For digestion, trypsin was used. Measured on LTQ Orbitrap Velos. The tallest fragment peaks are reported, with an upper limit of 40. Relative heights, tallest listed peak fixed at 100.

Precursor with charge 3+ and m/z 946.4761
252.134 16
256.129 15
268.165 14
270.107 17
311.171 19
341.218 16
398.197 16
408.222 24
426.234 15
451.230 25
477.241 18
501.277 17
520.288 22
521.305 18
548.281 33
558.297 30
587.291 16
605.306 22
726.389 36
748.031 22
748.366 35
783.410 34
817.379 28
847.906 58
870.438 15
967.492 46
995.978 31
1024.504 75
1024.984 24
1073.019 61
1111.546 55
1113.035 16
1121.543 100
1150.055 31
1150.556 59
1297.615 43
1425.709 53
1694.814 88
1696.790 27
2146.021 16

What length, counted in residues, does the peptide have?
A total of 33 residues.

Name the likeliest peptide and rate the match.
GLTGPIGPPGPAGAPGDKGESGPSGPAGPTGAR, probability 99%

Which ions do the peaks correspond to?
* 252.13 = internal GPP
* 256.13 = internal TGP
* 268.17 = internal GPI
* 270.11 = internal PGD
* 311.17 = b4-H2O
* 408.22 = b5-H2O
* 426.23 = b5
* 451.23 = internal PGPAGA
* 477.24 = internal PPGPAG
* 501.28 = y5
* 521.31 = b6-H2O
* 558.30 = y6
* 726.39 = y8
* 783.41 = y9
* 847.91 = y19²⁺
* 870.44 = y10
* 967.49 = y11
* 995.98 = y23²⁺
* 1024.50 = y12
* 1073.02 = y25²⁺
* 1111.55 = y13
* 1113.04 = y26-NH3²⁺
* 1121.54 = y26²⁺
* 1150.06 = y27²⁺
* 1150.56 = y27²⁺+i
* 1297.62 = y15
* 1425.71 = y16
* 1694.81 = y19

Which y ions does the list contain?
y5, y6, y8, y9, y10, y11, y12, y13, y15, y16, y19, y23, y25, y26 and y27.

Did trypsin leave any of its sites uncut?
Missed cleavages: 1; C-terminal to K18.

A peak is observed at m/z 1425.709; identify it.
The peak at m/z 1425.709 is the ion y16, which here means the last 16 residues (KGESGPSGPAGPTGAR), charge 1+.

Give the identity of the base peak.
m/z 1121.543 represents y26²⁺, namely the last 26 residues (PPGPAGAPGDKGESGPSGPAGPTGAR), charge 2+.